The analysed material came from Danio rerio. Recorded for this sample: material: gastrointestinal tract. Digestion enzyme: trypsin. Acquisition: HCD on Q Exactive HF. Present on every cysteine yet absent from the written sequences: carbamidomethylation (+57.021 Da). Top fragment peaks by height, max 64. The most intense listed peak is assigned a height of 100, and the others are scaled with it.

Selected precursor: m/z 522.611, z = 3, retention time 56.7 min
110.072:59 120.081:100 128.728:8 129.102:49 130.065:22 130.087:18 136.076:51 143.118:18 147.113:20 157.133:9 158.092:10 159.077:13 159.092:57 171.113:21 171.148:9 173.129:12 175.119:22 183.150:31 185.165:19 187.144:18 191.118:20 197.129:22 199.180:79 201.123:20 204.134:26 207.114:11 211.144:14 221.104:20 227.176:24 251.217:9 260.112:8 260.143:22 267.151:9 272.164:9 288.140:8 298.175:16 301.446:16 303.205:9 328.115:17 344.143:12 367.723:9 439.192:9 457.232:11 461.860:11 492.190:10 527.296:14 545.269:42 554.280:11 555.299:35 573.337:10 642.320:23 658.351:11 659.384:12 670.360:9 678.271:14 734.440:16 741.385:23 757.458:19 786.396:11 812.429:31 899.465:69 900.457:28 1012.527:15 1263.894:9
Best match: LLDDPLSAVDSHVGK, probability 99%
Formula: C68H112N18O24
Order not fixed by the main ion series: S11-H12
Peak identities: immonium H (110.072), y1-H2O (129.102), y1-NH3 (130.087), y1 (147.113), a2 (199.180), y2 (204.134), b2 (227.176), int. PLS (298.175), y3 (303.205), int. DDP (328.115), int. LDD (344.143), int. VDSH (439.192), b4 (457.232), y5 (527.296), b5 (554.280), y11++ (555.299), y6 (642.320), y7 (741.385), y8 (812.429), y9 (899.465), y10 (1012.527)